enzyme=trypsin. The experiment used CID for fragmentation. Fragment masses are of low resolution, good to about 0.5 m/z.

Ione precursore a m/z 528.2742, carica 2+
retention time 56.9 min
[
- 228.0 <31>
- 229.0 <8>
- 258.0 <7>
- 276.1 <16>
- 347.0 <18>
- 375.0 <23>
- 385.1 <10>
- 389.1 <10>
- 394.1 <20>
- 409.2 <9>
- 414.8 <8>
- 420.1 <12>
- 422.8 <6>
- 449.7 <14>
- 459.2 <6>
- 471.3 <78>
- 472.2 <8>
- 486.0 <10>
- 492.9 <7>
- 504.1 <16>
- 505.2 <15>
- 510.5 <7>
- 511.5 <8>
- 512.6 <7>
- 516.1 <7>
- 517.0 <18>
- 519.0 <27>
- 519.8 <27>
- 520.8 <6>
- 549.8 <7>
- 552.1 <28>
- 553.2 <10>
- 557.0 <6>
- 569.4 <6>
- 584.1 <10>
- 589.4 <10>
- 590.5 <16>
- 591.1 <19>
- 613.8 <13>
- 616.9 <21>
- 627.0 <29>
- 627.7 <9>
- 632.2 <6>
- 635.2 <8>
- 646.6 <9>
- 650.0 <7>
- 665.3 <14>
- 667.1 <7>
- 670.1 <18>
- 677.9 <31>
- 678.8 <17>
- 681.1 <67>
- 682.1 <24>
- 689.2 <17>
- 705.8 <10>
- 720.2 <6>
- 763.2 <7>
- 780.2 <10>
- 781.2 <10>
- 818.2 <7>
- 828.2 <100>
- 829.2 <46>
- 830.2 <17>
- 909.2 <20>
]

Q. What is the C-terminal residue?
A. Lysine (K)

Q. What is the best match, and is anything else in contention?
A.
#1 GGLFEYIEK (0.99)

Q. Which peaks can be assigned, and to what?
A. [(828.2, "y6"), (471.3, "y7++"), (681.1, "y5"), (829.2, "y6 isotope"), (228.0, "b3"), (552.1, "y4"), (519.0, "precursor-H2O++"), (682.1, "y5 isotope"), (375.0, "b4"), (909.2, "b8"), (276.1, "y2"), (504.1, "b5"), (389.1, "y3"), (553.2, "y4 isotope"), (780.2, "b7"), (486.0, "b5-H2O"), (414.8, "y6++"), (258.0, "y2-H2O"), (667.1, "b6")]

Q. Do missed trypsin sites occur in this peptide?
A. Missed cleavages: none.

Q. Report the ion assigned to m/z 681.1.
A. m/z 681.1 = y5; the last 5 residues (EYIEK), charge 1+.

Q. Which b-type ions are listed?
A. b3, b4, b5, b6, b7 and b8.